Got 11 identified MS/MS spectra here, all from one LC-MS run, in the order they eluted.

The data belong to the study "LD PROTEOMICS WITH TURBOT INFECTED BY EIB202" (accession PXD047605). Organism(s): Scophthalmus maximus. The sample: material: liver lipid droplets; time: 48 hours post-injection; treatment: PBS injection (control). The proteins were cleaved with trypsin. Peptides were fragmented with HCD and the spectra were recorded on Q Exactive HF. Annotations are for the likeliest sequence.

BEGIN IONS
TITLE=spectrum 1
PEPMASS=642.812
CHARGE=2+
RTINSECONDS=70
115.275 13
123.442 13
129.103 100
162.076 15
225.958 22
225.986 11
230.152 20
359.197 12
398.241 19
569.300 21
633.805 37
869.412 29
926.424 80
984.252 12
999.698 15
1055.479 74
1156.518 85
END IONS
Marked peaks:
ion	m/z
y1-H2O	129.103
b2	230.152
b3	359.197
y4	398.241
y7	569.300
p-H2O++	633.805
y11	869.412
y12	926.424
y13	1055.479
y14	1156.518
Proposed peptide: KTEGGGGEGGGPGPK
Estimated probability: 90%
Cleavages seen: 6 of 14
Precursor neutral mass: 1283.609 Da

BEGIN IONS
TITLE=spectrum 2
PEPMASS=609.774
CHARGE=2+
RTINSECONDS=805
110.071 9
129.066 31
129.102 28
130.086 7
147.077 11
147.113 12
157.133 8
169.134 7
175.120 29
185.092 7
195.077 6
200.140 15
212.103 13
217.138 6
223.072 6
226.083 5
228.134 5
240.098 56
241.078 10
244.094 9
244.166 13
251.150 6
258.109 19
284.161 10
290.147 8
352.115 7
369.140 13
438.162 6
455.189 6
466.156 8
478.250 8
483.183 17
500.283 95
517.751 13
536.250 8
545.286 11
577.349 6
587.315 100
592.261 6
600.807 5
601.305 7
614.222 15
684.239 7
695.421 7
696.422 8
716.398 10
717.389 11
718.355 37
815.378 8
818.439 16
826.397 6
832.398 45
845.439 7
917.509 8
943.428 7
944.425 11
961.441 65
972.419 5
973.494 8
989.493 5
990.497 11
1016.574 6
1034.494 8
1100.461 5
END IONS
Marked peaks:
ion	m/z
y1	175.120
internal-SP	185.092
internal-EN-H2O	226.083
b2-H2O	240.098
internal-EN	244.094
b2	258.109
y2	290.147
b3-H2O	369.140
b4-H2O	483.183
y4	500.283
y9-H2O++	536.250
y5	587.315
b5-H2O	614.222
y6	718.355
y7-NH3	815.378
y7	832.398
y8-H2O	943.428
y8	961.441
Proposed peptide: EQENMSPLDR
Estimated probability: 99%
Cleavages seen: 7 of 9
Source protein: Mitochondrial import receptor subunit TOM70 (SMAX5B_007839, A0A2U9C938)
Precursor neutral mass: 1217.533 Da
Likely also present: TTVVTGANTGIGK (2+, m/z 609.84): y1 147.113, y8 717.389, y9 818.439, b9 845.439, y10 917.509, y11 1016.574

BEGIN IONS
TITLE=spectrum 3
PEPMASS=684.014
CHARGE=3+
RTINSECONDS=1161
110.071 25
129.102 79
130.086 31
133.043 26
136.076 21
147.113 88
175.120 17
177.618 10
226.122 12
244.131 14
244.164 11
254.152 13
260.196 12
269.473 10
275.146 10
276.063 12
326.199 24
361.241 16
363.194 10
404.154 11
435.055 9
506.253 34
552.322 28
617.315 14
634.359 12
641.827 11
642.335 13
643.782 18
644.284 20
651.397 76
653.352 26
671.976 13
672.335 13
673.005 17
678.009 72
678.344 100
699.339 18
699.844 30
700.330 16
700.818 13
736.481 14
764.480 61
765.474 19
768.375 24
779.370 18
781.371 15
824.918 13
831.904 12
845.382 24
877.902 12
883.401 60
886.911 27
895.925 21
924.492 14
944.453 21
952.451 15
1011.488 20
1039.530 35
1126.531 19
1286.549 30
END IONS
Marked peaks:
ion	m/z
y1-H2O	129.102
y1-NH3	130.086
Imm-C(cam)	133.043
Imm-Y	136.076
y1	147.113
y2	260.196
internal-C[Carbamidomethyl]D	276.063
b6++	326.199
y3	361.241
y8++	506.253
b5	552.322
b6-NH3	634.359
b11++	641.827
y10++	643.782
y10++ iso1	644.284
b6	651.397
y5	653.352
p-H2O+++	678.009
p-NH3+++	678.344
b12++	699.339
y11++	700.330
a7	736.481
b7	764.480
y6	768.375
b14++	845.382
y7	883.401
b15-H2O++	886.911
b15++	895.925
b8	924.492
b16++	952.451
y8	1011.488
b9	1039.530
y9	1126.531
y10	1286.549
Proposed peptide: QGRPIVIC[Carbamidomethyl]DKDDYETIK
Estimated probability: 99%
Cleavages seen: 11 of 16
Source protein: glutamine--fructose-6-phosphate transaminase (isomerizing) (gfpt1, A0A2U9BSG3)
Precursor neutral mass: 2049.020 Da

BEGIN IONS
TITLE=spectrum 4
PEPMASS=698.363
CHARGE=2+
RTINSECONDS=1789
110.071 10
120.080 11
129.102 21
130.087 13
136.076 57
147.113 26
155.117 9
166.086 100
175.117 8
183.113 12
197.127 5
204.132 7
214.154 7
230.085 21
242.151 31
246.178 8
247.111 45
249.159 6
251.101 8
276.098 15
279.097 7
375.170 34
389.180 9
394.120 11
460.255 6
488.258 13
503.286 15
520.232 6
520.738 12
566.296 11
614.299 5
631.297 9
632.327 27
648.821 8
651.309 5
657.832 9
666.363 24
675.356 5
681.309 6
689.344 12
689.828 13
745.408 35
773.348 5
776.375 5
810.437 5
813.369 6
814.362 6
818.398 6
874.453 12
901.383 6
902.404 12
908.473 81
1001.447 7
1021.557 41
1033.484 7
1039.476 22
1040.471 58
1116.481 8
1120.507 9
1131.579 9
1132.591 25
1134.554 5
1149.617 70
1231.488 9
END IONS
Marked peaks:
ion	m/z
y1-H2O	129.102
y1-NH3	130.087
Imm-Y	136.076
y1	147.113
b2-CH4SO	183.113
internal-QL-CO	214.154
internal-QL	242.151
y2	246.178
b2	247.111
b3	375.170
b4	488.258
y4	503.286
y5	632.327
y10++	648.821
p-CH4SO++	666.363
y6	745.408
y7	908.473
y8	1021.557
y9-NH3	1132.591
y9	1149.617
Proposed peptide: VM[Oxidation]QLYLEEQVK
Estimated probability: 99%
Cleavages seen: 9 of 10
Precursor neutral mass: 1394.711 Da

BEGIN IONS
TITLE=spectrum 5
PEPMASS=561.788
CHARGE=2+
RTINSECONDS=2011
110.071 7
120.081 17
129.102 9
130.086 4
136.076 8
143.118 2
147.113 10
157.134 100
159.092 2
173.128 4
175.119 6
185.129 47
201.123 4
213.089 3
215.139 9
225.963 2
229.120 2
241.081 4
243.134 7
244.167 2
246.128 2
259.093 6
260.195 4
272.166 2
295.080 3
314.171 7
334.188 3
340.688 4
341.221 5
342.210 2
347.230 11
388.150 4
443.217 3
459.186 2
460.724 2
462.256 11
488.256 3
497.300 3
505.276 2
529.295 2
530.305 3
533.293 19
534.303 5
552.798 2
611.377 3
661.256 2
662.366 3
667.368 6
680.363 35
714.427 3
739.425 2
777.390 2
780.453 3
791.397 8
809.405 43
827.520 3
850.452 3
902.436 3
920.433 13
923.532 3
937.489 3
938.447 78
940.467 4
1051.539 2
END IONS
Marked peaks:
ion	m/z
Imm-F	120.081
y1-H2O	129.102
y1-NH3	130.086
y1	147.113
a2	157.134
internal-SI-CO	173.128
b2	185.129
internal-SI	201.123
internal-LE-CO	215.139
internal-EE-H2O	241.081
internal-LE	243.134
internal-EE	259.093
y2	260.195
b3	314.171
y6++	340.688
y3	347.230
b4	443.217
y8-H2O++	460.724
y4	462.256
y5	533.293
y6	680.363
y7-H2O	791.397
y7	809.405
y8-H2O	920.433
y8	938.447
y9	1051.539
Proposed peptide: ALEEFADSIK
Estimated probability: 99%
Cleavages seen: 9 of 9
Precursor neutral mass: 1121.561 Da

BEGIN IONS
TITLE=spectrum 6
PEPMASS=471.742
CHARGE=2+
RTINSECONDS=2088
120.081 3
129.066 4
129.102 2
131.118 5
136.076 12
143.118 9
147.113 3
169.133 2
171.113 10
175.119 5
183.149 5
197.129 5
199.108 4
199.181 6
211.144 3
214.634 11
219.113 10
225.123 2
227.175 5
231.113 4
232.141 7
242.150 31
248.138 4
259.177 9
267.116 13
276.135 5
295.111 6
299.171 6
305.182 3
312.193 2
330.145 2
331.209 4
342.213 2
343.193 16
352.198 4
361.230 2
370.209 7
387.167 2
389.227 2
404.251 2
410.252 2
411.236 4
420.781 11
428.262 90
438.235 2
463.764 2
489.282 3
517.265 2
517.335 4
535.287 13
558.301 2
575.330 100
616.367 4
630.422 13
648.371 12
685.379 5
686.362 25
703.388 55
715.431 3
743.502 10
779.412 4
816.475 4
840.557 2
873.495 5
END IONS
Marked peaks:
ion	m/z
Imm-F	120.081
y1-H2O	129.102
Imm-Y	136.076
y1	147.113
a2	267.116
b2	295.111
y4	438.235
y5	535.287
y6	648.371
y7	779.412
Proposed peptide: YMLPSGFK
Estimated probability: 90%
Cleavages seen: 5 of 7
Precursor neutral mass: 941.469 Da

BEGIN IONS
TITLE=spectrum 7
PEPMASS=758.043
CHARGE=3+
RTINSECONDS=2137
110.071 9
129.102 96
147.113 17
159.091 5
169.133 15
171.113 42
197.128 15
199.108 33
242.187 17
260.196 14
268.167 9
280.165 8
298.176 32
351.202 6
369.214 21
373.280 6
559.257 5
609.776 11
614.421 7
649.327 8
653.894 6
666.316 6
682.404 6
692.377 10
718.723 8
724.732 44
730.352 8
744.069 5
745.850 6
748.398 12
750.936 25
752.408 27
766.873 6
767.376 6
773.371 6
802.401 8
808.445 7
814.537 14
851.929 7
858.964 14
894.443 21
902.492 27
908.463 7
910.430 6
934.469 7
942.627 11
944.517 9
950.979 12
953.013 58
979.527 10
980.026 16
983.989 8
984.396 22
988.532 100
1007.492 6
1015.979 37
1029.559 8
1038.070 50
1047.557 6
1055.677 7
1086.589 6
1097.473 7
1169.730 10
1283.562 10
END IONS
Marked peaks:
ion	m/z
Imm-H	110.071
y1-H2O	129.102
y1	147.113
Imm-W	159.091
b2	242.187
y10	984.396
y19++	1015.979
y11	1097.473
y12	1283.562
Proposed peptide: LKPDTVVHVWIGGGSSEEM[Oxidation]SK
Estimated probability: 90%
Cleavages seen: 5 of 20
Source protein: Beta-hexosaminidase (HEXB, A0A8D3EFT5)
Precursor neutral mass: 2271.107 Da
Likely also present: TPVATSTDHGHNLQTVQLLIK (3+, m/z 758.42): b2 199.108, y2 260.196, b3 298.176, b4 369.214, y3 373.280, y5 614.421, b8 773.371, y7 814.537, b9 910.430, y9 1055.677, y10 1169.730

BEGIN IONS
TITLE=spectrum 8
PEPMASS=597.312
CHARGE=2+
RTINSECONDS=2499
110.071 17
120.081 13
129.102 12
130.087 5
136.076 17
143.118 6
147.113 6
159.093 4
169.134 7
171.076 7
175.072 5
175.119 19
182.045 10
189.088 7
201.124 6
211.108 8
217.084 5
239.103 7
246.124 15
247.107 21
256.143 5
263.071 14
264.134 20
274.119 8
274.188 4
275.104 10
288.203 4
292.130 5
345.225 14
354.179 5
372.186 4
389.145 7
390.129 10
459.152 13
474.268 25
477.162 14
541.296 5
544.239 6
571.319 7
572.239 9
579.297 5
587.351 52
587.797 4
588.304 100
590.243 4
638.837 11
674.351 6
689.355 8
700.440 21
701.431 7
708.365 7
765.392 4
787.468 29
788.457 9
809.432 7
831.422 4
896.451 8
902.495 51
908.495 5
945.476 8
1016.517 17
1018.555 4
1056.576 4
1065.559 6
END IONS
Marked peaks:
ion	m/z
Imm-Y	136.076
y1	175.119
internal-SL	201.124
a2	264.134
b2-H2O	274.119
y2	274.188
b2-NH3	275.104
b2	292.130
y3	345.225
b3-H2O	389.145
b3-NH3	390.129
y4	474.268
b4-NH3	477.162
y5	587.351
p-H2O++	588.304
b5-NH3	590.243
y6	700.440
y7	787.468
y8	902.495
y9	1065.559
Proposed peptide: QYDSLLEAVR
Estimated probability: 99%
Cleavages seen: 9 of 9
Precursor neutral mass: 1192.609 Da

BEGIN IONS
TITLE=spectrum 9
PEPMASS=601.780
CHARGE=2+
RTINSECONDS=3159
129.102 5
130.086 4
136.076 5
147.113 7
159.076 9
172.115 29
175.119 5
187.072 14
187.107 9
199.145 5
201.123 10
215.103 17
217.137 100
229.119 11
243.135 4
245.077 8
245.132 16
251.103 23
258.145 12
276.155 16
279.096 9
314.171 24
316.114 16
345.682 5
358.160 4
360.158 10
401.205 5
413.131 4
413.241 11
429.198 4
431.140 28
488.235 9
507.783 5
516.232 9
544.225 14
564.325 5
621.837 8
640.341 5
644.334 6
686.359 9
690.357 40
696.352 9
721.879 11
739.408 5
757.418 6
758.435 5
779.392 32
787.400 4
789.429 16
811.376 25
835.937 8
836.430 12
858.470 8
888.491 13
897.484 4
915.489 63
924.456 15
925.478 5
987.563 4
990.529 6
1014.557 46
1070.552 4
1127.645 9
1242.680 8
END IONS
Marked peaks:
ion	m/z
Imm-Y	136.076
y1	175.119
a2	251.103
b2	279.096
y5	696.352
y6	811.376
y7	924.456
Proposed peptide: DYIDC[Carbamidomethyl]FLTR
Estimated probability: 90%
Cleavages seen: 4 of 8
Precursor neutral mass: 1201.545 Da
Likely also present: MLDAEDIVGTLRPDEK (3+, m/z 601.30): y1 147.113, b2 245.132, y2 276.155, b3 360.158, y4 488.235, y5 644.334, y6 757.418, y7 858.470, y8 915.489, y9 1014.557, y10 1127.645

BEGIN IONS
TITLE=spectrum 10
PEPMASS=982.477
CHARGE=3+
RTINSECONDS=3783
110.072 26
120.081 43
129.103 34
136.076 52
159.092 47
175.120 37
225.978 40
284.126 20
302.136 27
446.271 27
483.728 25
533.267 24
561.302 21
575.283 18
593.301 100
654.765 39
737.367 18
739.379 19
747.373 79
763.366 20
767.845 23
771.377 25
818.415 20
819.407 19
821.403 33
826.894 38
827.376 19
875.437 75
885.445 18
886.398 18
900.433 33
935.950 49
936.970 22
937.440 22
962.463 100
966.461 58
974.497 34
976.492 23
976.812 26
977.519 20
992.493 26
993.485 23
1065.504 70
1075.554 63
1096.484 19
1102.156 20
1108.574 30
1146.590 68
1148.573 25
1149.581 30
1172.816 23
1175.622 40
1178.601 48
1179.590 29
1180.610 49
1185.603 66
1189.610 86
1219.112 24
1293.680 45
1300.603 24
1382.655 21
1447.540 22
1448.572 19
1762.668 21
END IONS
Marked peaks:
ion	m/z
Imm-H	110.072
Imm-F	120.081
Imm-W	159.092
y1	175.120
internal-VSD-H2O	284.126
internal-VSD	302.136
y4	446.271
b9++	483.728
b10++	533.267
y5	561.302
y6	747.373
y7	818.415
b16++	826.894
y8	875.437
b17++	900.433
b18++	935.950
y9	962.463
b9	966.461
p-H2O+++	976.492
p-NH3+++	976.812
b19++	992.493
b10	1065.504
y10	1075.554
y11	1146.590
b11	1178.601
y12	1293.680
Proposed peptide: GHSHFVSDVVISSDGQFALSGAWDGTLR
Estimated probability: 90%
Cleavages seen: 13 of 27
Precursor neutral mass: 2944.409 Da

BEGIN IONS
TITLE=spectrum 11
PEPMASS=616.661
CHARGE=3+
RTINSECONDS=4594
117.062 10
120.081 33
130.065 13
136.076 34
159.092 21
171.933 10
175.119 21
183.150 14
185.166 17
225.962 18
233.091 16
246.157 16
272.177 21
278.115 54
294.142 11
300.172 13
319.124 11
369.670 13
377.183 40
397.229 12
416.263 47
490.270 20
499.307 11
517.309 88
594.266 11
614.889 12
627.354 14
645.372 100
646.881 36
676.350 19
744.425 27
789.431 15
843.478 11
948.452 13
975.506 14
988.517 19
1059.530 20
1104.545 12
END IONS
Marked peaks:
ion	m/z
Imm-Y	136.076
Imm-W	159.092
y1	175.119
y2	246.157
internal-LW-CO	272.177
b2	278.115
internal-LW	300.172
b3	377.183
y4	416.263
b4	490.270
y5-H2O	499.307
y5	517.309
y6-H2O	627.354
y6	645.372
b5	676.350
y7	744.425
b6	789.431
b8	975.506
y9	988.517
y10	1059.530
b9	1104.545
Proposed peptide: YNVLWIADEVQTGLAR
Estimated probability: 99%
Cleavages seen: 13 of 15
Precursor neutral mass: 1846.961 Da